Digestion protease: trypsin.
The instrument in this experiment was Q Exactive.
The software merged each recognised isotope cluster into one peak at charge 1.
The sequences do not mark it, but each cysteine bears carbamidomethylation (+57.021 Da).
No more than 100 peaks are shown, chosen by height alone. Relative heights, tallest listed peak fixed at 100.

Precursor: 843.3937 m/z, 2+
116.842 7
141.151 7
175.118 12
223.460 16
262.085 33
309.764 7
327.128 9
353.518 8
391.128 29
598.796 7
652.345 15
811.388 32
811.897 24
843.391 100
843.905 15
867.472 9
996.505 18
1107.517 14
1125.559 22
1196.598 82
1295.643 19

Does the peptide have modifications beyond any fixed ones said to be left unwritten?
Yes. To be listed: oxidation on M1.

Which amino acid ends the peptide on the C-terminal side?
Arginine [R].

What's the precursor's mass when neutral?
1684.773 Da [(m/z − 1.00728) × 2].

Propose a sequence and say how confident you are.
#1 M(+15.99)NEVAEESKQVSYR | secure

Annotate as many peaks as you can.
175.118 y(1)
262.085 b(2)
327.128 b(3)-CH4SO
391.128 b(3)
598.796 y(10)²⁺
652.345 y(5)
811.388 precursor-CH4SO²⁺
811.897 precursor-CH4SO²⁺+i
843.391 precursor²⁺
867.472 y(7)
996.505 y(8)
1125.559 y(9)
1196.598 y(10)
1295.643 y(11)

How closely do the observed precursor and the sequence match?
From the calculated m/z, 843.3936, an error of +0.1 ppm follows.

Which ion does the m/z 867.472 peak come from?
The annotation at m/z 867.472 is y(7), which stands for the last 7 residues (SKQVSYR), charge 1+.